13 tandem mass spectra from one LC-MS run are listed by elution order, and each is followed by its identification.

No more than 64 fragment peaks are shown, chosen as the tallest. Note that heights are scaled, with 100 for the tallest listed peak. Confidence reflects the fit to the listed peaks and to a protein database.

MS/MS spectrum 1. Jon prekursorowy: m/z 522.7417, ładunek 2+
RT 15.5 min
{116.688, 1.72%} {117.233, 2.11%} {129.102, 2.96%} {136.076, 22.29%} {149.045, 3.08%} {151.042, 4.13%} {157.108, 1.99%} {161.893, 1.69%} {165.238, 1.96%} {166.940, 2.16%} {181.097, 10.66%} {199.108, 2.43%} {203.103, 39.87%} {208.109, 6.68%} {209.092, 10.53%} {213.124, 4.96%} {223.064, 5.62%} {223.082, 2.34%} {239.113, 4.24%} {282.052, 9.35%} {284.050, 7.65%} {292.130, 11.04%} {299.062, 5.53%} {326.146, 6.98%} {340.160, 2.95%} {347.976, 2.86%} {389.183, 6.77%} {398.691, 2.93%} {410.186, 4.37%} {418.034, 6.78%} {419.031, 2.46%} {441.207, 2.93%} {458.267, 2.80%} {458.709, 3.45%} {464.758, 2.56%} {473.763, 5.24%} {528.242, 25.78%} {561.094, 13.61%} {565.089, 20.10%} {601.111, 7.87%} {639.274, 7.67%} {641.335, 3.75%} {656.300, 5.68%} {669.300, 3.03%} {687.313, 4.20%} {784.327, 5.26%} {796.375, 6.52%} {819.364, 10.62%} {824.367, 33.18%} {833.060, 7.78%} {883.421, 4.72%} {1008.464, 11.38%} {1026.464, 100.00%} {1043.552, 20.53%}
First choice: QPYQSTHPS
Estimated confidence: high, 99%
Calculated mass: 1043.4672 Da
Precursor error: +1.6 ppm
Protein: Mediator of RNA polymerase II transcription subunit 12 (MED12, Q93074)
Observed mass: 1043.469 Da
Peak assignments:
- 136.076: imm(Y)
- 203.103: y2
- 208.109: b2-H2O
- 209.092: b2-NH3
- 326.146: internal-STH
- 340.160: y3
- 389.183: b3
- 410.186: y7++
- 441.207: y4
- 458.709: y8++
- 528.242: y5
- 639.274: y6-NH3
- 656.300: y6
- 687.313: b6-H2O
- 819.364: y7
- 824.367: b7-H2O

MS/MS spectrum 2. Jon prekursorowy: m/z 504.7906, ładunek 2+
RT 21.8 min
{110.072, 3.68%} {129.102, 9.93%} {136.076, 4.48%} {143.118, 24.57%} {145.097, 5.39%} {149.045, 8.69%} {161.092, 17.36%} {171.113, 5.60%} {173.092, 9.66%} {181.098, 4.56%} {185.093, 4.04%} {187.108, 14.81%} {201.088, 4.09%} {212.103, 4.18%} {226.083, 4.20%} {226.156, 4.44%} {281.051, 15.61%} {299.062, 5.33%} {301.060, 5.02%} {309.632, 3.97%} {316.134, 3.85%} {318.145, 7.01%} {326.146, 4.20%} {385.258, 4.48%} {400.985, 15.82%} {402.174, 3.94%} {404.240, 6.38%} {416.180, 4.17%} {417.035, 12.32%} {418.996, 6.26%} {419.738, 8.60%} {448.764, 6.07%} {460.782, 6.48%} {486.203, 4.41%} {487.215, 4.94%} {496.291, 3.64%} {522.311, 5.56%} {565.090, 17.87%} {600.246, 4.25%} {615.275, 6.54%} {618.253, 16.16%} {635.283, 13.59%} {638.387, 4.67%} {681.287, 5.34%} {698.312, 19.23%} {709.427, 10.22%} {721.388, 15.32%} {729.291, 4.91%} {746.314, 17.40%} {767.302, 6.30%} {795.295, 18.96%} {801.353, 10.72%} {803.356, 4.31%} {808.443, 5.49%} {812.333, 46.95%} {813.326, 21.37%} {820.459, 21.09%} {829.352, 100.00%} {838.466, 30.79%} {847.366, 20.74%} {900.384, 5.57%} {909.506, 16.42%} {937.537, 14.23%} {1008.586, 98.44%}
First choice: AVEAKKTYV
Estimated confidence: high, 98%
Calculated mass: 1007.5651 Da
Precursor error: +1.5 ppm
Protein: Elongation factor Tu, mitochondrial (TUFM, P49411)
Observed mass: 1007.567 Da
Peak assignments:
- 136.076: imm(Y)
- 143.118: a2
- 171.113: b2
- 419.738: y7++
- 638.387: y5
- 709.427: y6
- 820.459: y7-H2O
- 838.466: y7
- 937.537: y8

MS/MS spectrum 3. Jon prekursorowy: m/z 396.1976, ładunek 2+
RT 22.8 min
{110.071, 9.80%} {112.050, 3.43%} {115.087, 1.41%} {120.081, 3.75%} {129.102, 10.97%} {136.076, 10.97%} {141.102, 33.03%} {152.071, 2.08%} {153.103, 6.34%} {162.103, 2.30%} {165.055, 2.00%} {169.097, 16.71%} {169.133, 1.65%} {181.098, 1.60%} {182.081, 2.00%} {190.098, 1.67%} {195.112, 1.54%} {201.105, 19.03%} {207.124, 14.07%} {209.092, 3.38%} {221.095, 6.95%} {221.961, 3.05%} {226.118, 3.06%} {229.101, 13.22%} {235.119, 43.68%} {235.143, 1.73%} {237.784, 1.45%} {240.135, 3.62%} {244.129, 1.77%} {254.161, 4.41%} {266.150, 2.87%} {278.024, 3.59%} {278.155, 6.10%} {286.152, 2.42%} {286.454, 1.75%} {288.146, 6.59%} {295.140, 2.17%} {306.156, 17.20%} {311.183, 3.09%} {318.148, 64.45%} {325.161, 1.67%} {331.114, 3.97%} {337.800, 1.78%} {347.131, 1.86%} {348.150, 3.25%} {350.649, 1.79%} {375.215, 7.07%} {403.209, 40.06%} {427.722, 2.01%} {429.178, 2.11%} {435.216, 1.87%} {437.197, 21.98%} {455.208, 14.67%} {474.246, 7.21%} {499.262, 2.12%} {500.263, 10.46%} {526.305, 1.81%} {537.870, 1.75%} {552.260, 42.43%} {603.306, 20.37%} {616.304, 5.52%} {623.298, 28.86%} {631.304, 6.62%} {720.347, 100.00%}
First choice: APAPHPMA
Estimated confidence: high, 99%
Calculated mass: 790.3796 Da
Precursor error: +1.3 ppm
Protein: RNA-binding motif, single-stranded-interacting protein 3 (RBMS3, Q6XE24)
Observed mass: 790.381 Da
Peak assignments:
- 110.071: imm(H)
- 141.102: a2
- 169.097: b2
- 201.105: internal-PM-CO
- 207.124: internal-PH-CO
- 221.095: y2
- 229.101: internal-PM
- 235.119: internal-PH
- 240.135: b3
- 266.150: internal-PAP
- 286.152: b6++
- 306.156: internal-APH
- 318.148: y3
- 403.209: internal-PAPH
- 437.197: y4-H2O
- 455.208: y4
- 474.246: b5
- 500.263: internal-PAPHP
- 552.260: y5
- 623.298: y6
- 631.304: internal-PAPHPM
- 720.347: y7

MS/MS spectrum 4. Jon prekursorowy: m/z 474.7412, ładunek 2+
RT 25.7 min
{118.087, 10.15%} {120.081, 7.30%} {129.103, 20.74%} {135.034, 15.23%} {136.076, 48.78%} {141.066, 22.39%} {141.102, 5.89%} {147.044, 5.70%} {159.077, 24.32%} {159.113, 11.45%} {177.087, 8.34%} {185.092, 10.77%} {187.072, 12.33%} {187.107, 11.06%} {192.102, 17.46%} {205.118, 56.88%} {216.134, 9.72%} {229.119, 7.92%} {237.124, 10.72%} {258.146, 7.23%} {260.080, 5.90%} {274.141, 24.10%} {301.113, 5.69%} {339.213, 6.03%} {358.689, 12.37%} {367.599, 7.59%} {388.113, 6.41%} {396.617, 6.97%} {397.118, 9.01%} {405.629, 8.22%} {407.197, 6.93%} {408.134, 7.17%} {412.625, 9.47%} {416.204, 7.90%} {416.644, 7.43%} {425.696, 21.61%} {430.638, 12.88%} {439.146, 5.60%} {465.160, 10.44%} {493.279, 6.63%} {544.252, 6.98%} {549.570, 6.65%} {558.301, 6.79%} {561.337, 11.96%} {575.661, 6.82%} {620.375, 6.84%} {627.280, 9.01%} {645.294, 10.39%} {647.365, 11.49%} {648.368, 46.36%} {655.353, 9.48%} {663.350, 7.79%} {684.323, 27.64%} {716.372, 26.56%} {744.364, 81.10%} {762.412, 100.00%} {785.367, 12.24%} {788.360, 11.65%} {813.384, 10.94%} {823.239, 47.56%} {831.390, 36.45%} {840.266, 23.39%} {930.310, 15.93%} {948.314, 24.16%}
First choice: GENSRTVSV
Estimated confidence: high, 99%
Calculated mass: 947.4672 Da
Precursor error: +0.7 ppm
Protein: IQ motif and SEC7 domain-containing protein 2 (IQSEC2, Q5JU85)
Observed mass: 947.468 Da
Peak assignments:
- 118.087: y1
- 159.077: a2
- 187.072: b2
- 187.107: y2-H2O
- 205.118: y2
- 301.113: b3
- 407.197: b8-H2O++
- 416.204: b8++
- 544.252: b5
- 561.337: y5
- 627.280: b6-H2O
- 645.294: b6
- 648.368: y6
- 716.372: a7
- 744.364: b7
- 762.412: y7
- 813.384: b8-H2O
- 831.390: b8

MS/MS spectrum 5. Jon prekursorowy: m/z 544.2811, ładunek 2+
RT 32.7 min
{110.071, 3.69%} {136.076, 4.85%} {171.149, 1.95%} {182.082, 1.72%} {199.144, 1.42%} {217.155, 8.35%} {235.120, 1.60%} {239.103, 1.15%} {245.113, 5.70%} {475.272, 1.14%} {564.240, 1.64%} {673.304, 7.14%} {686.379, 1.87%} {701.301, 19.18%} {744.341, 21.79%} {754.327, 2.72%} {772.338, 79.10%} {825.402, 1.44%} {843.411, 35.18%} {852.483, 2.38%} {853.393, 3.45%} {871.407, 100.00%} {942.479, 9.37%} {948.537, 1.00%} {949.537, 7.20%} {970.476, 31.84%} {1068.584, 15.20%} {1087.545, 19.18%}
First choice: YERDHAVVV
Estimated confidence: high, 99%
Calculated mass: 1086.5458 Da
Precursor error: +1.7 ppm
Observed mass: 1086.548 Da
Peak assignments:
- 110.071: imm(H)
- 136.076: imm(Y)
- 199.144: y2-H2O
- 217.155: y2
- 564.240: b4
- 673.304: a5
- 701.301: b5
- 744.341: a6
- 754.327: b6-H2O
- 772.338: b6
- 843.411: a7
- 853.393: b7-H2O
- 871.407: b7
- 942.479: a8
- 970.476: b8

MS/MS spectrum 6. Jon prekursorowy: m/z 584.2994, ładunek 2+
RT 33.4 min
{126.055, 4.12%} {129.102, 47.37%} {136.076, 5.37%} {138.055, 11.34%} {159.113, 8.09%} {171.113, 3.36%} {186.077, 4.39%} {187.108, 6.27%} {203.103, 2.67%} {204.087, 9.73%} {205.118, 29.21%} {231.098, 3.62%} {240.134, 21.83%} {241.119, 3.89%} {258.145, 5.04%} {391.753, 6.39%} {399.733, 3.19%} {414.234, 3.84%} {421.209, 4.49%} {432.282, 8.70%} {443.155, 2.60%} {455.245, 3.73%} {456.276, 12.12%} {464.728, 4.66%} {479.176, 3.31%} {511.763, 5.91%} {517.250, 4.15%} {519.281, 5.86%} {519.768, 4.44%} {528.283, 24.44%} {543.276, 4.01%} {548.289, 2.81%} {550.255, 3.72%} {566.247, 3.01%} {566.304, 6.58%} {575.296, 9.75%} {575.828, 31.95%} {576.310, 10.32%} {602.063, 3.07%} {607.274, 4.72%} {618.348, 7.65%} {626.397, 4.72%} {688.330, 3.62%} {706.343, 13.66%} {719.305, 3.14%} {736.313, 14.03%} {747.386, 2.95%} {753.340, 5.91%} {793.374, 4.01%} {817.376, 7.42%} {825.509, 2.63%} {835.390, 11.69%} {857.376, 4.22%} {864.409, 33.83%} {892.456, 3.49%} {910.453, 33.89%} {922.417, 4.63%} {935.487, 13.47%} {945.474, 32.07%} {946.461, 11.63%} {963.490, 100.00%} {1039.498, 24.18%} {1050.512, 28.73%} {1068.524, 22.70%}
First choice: KEYEGEKVSV
Estimated confidence: high, 99%
Calculated mass: 1166.5819 Da
Precursor error: +2.0 ppm
Protein: Serine beta-lactamase-like protein LACTB, mitochondrial (LACTB, P83111)
Observed mass: 1166.584 Da
Peak assignments:
- 136.076: imm(Y)
- 187.108: y2-H2O
- 205.118: y2
- 240.134: b2-H2O
- 241.119: b2-NH3
- 258.145: b2
- 414.234: internal-GEKV
- 421.209: b3
- 432.282: y4
- 479.176: internal-EYEG
- 517.250: b9-NH3++
- 550.255: b4
- 575.296: parent-H2O++
- 607.274: b5
- 618.348: y6
- 736.313: b6
- 747.386: y7
- 864.409: b7
- 910.453: y8
- 945.474: b8-H2O
- 946.461: b8-NH3
- 1039.498: y9
- 1050.512: b9

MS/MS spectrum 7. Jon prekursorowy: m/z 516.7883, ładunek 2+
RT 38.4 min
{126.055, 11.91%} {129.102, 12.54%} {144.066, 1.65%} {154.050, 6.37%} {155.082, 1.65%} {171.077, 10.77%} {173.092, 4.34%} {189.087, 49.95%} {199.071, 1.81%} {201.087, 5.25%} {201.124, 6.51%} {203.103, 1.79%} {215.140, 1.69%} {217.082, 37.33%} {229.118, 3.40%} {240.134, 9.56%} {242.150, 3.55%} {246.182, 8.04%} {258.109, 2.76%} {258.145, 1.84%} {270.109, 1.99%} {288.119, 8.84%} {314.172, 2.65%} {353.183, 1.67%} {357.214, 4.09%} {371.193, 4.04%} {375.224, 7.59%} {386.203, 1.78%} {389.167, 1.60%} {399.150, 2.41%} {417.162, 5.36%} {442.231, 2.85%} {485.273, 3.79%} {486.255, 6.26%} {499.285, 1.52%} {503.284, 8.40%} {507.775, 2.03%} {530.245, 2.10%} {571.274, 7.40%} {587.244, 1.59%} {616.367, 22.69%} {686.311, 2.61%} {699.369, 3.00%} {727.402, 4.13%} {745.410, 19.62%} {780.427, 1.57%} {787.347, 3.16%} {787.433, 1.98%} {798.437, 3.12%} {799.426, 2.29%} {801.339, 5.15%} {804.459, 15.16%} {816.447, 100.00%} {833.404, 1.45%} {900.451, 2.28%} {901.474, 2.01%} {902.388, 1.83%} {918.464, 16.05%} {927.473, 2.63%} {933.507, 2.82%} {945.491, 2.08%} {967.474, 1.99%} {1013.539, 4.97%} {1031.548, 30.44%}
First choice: VETTRVSQI
Estimated confidence: fairly high, 90%
Calculated mass: 1031.5611 Da
Precursor error: +0.9 ppm
Protein: Mucin-4 (MUC4, Q99102)
Observed mass: 1031.562 Da
Peak assignments:
- 201.124: a2
- 229.118: b2
- 242.150: y2-H2O
- 442.231: b8-H2O++
- 507.775: parent-H2O++
- 787.433: y7-NH3
- 804.459: y7
- 901.474: b8
- 933.507: y8
Likely also present: SEAELQEKV (2+, m/z 516.76): b2 217.082, y2 246.182, b3 288.119, y3 375.224, b4 417.162, y4 503.284, b5 530.245, y5 616.367, y6 745.410, b7 787.347, y7 816.447, y8 945.491

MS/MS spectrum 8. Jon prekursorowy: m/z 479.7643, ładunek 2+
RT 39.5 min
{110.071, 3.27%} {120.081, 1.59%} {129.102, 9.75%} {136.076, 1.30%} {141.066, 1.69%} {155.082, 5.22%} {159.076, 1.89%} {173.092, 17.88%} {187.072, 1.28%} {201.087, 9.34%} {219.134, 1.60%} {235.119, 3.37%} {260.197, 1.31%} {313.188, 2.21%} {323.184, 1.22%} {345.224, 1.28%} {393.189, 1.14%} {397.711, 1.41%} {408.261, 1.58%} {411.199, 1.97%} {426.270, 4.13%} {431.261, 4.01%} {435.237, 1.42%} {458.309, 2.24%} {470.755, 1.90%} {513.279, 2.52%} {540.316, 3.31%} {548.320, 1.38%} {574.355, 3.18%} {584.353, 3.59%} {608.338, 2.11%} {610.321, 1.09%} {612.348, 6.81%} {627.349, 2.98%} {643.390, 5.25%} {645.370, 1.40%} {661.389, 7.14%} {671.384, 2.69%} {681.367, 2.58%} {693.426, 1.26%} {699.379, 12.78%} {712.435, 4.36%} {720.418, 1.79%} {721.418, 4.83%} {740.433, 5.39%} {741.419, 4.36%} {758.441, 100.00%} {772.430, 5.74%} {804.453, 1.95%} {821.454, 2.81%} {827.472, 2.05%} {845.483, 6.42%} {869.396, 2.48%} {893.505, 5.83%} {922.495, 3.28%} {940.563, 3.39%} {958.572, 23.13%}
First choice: AEPSKLNSI
Estimated confidence: high, 99%
Calculated mass: 957.5131 Da
Precursor error: +1.0 ppm
Protein: Delta(24)-sterol reductase (DHCR24, Q15392)
Observed mass: 957.514 Da
Peak assignments:
- 173.092: a2
- 201.087: b2
- 219.134: y2
- 313.188: internal-PSK
- 426.270: internal-PSKL
- 435.237: y8-H2O++
- 470.755: parent-H2O++
- 540.316: internal-PSKLN
- 574.355: y5
- 608.338: b6-H2O
- 627.349: internal-PSKLNS
- 661.389: y6
- 740.433: y7-H2O
- 741.419: y7-NH3
- 758.441: y7
Likely also present: GEEGQLARV (2+, m/z 479.75): b2 187.072, y3 345.224, y4 458.309, y6 643.390, y7 772.430

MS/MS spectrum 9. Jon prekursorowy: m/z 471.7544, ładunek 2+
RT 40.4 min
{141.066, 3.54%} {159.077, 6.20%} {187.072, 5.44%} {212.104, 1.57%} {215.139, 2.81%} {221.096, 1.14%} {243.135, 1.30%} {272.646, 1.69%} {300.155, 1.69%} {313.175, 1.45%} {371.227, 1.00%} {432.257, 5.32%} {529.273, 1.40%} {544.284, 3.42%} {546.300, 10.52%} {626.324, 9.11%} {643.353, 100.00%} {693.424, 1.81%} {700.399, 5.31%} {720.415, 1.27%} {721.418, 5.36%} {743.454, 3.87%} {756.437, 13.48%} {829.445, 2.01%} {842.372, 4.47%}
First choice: GELPNGTRV
Estimated confidence: high, 99%
Calculated mass: 941.4930 Da
Precursor error: +1.3 ppm
Protein: Serine/threonine-protein kinase pim-1 (PIM1, P11309)
Observed mass: 941.494 Da
Peak assignments:
- 159.077: a2
- 187.072: b2
- 212.104: internal-PN
- 215.139: internal-EL-CO
- 243.135: internal-EL
- 300.155: b3
- 313.175: y6-H2O++
- 432.257: y4
- 529.273: y5-NH3
- 546.300: y5
- 626.324: y6-NH3
- 643.353: y6
- 756.437: y7

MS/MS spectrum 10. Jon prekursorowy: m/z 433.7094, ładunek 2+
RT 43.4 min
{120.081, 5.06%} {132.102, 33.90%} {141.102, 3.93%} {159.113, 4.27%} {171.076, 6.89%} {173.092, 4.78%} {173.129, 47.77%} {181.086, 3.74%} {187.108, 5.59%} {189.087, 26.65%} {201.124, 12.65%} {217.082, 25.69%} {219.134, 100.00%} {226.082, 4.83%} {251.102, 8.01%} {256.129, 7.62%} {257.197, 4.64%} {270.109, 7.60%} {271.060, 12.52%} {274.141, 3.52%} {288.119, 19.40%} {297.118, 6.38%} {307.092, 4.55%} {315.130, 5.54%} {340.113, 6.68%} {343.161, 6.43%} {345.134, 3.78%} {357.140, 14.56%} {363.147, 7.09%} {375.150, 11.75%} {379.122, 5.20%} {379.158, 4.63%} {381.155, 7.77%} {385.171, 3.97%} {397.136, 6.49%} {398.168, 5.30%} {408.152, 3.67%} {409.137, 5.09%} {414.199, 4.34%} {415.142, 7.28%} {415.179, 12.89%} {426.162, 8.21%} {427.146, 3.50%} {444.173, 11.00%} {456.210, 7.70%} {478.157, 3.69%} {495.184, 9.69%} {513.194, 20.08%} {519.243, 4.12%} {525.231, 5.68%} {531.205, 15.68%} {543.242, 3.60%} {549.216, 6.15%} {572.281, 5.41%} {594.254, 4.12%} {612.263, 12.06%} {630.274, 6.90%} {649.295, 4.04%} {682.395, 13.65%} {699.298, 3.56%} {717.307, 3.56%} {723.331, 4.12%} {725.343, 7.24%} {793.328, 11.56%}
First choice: SEASSSVSI
Estimated confidence: high, 99%
Calculated mass: 865.4029 Da
Precursor error: +1.6 ppm
Protein: Lamin-B1 (LMNB1, P20700)
Observed mass: 865.404 Da
Peak assignments:
- 132.102: y1
- 159.113: internal-SV-CO
- 187.108: internal-SV
- 189.087: a2
- 201.124: y2-H2O
- 217.082: b2
- 219.134: y2
- 256.129: internal-SSV-H2O
- 270.109: b3-H2O
- 274.141: internal-SSV
- 288.119: b3
- 357.140: b4-H2O
- 375.150: b4
- 444.173: b5-H2O
- 531.205: b6-H2O
- 549.216: b6
- 630.274: b7-H2O
- 717.307: b8-H2O

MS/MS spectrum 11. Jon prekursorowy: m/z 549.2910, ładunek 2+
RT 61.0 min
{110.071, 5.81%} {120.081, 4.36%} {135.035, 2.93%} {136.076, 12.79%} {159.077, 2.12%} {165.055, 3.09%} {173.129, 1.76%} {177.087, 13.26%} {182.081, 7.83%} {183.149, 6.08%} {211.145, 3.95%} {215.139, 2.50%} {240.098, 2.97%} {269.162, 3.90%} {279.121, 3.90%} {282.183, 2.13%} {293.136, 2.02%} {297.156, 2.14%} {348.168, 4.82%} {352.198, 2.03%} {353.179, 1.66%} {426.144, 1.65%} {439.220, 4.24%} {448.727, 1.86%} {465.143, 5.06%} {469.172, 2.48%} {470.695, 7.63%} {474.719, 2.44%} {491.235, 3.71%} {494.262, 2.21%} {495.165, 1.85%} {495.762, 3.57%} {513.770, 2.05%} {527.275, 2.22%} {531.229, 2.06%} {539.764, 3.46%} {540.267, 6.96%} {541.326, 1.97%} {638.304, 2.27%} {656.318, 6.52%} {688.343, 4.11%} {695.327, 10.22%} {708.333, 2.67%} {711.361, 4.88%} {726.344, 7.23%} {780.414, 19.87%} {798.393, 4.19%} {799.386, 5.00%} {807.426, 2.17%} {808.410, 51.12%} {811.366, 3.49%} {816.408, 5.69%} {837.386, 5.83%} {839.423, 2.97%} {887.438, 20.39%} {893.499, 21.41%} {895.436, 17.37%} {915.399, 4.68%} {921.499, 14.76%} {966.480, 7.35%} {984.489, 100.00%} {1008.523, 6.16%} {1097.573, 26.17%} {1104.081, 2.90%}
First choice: IPAQGHFGISA
Estimated confidence: high, 99%
Calculated mass: 1096.5665 Da
Precursor error: +0.8 ppm
Protein: Protein ERGIC-53 (LMAN1, P49257)
Observed mass: 1096.567 Da
Peak assignments:
- 110.071: imm(H)
- 120.081: imm(F)
- 159.077: y2-H2O
- 177.087: y2
- 183.149: a2
- 211.145: b2
- 282.183: b3
- 297.156: internal-PAQ
- 491.235: internal-PAQGH
- 494.262: y5
- 495.762: b10-H2O++
- 638.304: internal-PAQGHF
- 688.343: y7
- 780.414: a8
- 798.393: y8-H2O
- 799.386: y8-NH3
- 808.410: b8
- 816.408: y8
- 887.438: y9
- 893.499: a9
- 921.499: b9
- 966.480: y10-H2O
- 984.489: y10
- 1008.523: b10
- 1097.573: parent

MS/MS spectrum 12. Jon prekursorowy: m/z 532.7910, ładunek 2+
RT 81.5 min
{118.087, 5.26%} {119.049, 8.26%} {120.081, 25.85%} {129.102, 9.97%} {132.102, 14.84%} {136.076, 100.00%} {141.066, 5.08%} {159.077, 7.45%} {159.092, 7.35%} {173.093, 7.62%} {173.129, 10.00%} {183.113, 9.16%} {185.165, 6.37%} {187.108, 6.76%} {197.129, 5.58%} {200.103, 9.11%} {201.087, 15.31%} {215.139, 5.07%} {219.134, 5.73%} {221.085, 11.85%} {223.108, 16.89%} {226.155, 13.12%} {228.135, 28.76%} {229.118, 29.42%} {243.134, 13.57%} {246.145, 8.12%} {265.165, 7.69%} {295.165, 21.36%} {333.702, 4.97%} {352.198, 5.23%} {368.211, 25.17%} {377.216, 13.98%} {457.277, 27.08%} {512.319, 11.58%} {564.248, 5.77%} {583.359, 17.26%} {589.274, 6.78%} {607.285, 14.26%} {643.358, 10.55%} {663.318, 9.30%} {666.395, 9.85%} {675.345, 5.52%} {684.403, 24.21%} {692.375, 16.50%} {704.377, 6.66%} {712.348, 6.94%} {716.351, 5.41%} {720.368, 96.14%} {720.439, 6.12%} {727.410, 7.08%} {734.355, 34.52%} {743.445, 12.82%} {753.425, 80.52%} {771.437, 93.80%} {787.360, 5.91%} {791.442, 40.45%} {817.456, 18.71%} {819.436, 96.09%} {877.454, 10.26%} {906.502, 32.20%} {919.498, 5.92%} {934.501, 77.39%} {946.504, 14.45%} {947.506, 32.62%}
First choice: SAYRELVQV
Estimated confidence: high, 99%
Calculated mass: 1063.5662 Da
Precursor error: +1.2 ppm
Protein: RING finger protein 145 (RNF145, Q96MT1)
Observed mass: 1063.567 Da
Peak assignments:
- 118.087: y1
- 136.076: imm(Y)
- 141.066: b2-H2O
- 159.077: b2
- 228.135: y2-H2O
- 229.118: y2-NH3
- 246.145: y2
- 589.274: b5-H2O
- 607.285: b5
- 692.375: a6
- 720.368: b6
- 743.445: y6
- 791.442: a7
- 819.436: b7
- 906.502: y7
- 919.498: a8
- 947.506: b8
Likely also present: RLLEATSYL (2+, m/z 533.30): y1 132.102, y2 295.165, b4 512.319, b5 583.359, b6 684.403, b7 771.437, b8 934.501

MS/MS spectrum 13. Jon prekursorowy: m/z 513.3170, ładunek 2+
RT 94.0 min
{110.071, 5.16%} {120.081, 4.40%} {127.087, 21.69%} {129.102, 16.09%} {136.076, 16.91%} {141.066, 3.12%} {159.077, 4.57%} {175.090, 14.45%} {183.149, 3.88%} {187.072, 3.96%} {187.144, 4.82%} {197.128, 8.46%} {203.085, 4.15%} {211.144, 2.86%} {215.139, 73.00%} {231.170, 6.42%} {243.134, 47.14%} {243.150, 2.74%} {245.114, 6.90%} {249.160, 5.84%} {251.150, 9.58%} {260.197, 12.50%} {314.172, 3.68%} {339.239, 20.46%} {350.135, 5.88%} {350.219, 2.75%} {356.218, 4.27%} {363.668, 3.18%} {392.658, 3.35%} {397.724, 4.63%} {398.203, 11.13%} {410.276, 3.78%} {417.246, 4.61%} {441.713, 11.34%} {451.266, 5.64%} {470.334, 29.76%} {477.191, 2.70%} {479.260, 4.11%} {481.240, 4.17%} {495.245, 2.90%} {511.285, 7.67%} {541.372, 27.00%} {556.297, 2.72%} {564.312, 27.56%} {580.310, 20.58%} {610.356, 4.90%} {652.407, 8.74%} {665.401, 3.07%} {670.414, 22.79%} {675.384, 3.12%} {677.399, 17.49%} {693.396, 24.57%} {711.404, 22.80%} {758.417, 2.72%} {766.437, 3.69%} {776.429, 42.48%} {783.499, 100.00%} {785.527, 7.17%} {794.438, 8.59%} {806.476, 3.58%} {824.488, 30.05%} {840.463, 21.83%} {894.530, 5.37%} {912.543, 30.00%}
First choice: LELEAPLKI
Estimated confidence: high, 99%
Calculated mass: 1024.6168 Da
Precursor error: +2.5 ppm
Observed mass: 1024.619 Da
Peak assignments:
- 183.149: internal-PL-CO
- 211.144: internal-PL
- 215.139: a2
- 243.134: b2
- 260.197: y2
- 314.172: internal-LEA
- 339.239: internal-PLK
- 356.218: b3
- 410.276: internal-APLK
- 470.334: y4
- 541.372: y5
- 556.297: b5
- 652.407: y6-H2O
- 670.414: y6
- 766.437: b7
- 783.499: y7
- 894.530: b8
- 912.543: y8

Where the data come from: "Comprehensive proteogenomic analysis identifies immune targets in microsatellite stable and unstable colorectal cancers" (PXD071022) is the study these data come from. The sample under study is from Homo sapiens. Sample conditions: material: primary tumor tissue (large intestine); clinical group: mucinous adenocarcinoma; extract: HLA class I peptides (W6/32 immunoprecipitation). No protease step here; the peptides were measured undigested. Acquired on Orbitrap Ascend.